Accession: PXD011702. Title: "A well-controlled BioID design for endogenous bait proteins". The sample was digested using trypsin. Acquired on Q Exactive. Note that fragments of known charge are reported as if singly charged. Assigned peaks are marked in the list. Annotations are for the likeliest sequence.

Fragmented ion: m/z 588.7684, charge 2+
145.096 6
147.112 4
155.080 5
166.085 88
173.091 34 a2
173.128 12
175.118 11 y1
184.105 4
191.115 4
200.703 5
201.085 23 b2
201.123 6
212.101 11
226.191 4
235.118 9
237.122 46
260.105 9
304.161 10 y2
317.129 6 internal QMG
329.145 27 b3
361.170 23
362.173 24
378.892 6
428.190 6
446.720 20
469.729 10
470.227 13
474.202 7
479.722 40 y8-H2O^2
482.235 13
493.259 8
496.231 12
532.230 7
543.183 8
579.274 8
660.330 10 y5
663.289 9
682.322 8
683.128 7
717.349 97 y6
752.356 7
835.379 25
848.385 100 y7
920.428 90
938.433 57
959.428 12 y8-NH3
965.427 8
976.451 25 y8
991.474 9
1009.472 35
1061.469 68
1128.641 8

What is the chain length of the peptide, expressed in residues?
It contains 10 residues.

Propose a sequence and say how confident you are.
AEQMGNELER, near certain, 99%

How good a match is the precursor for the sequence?
Expected m/z 588.7693; deviation -1.6 ppm.

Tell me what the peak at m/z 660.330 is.
The signal at m/z 660.330 is annotated y5: the last 5 residues (NELER), charge 1+.